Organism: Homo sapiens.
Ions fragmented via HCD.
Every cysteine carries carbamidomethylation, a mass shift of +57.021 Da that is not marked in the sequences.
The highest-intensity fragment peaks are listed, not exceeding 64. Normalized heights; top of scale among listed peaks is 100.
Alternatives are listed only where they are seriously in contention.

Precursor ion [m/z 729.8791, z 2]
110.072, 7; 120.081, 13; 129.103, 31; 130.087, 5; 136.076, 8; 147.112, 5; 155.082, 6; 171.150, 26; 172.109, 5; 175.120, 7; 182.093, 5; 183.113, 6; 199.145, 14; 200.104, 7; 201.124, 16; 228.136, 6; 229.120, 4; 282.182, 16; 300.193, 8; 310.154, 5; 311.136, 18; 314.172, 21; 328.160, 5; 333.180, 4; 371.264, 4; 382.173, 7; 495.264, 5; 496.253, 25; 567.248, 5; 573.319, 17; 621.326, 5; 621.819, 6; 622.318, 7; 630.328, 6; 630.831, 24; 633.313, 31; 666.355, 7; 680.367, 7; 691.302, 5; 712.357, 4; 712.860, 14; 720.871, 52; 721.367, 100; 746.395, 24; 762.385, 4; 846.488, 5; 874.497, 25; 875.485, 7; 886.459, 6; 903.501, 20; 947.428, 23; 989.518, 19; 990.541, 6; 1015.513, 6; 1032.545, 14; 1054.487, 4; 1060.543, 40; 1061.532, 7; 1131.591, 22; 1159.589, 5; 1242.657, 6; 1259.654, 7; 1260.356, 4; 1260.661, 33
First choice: QAQAADKIHSSFR (99%)
Chemical formula: C62H99N21O20; From protein: Plasminogen activator inhibitor 2 (SERPINB2, P05120); Location: 96-108; Species: Homo sapiens; Neutral mass: 1457.744 Da; Order not fixed by the main ion series: Q1-A2, S10-F12
Fragment annotation:
mz,ion
721.367,precursor-17^2+
720.871,precursor-18^2+
633.313,y5
874.497,y7
496.253,y4
746.395,y6
1131.591,y10
989.518,y8
311.136,b3-17
120.081,immonium F
622.318,y11-17^2+ iso1
1259.654,y11
200.104,b2
382.173,b4-17
175.120,y1
110.072,immonium H
621.819,y11-17^2+
630.328,y11^2+
328.160,b3
621.326,y11-18^2+
172.109,a2
495.264,y8^2+
182.093,b2-18
567.248,b6-18
310.154,b3-18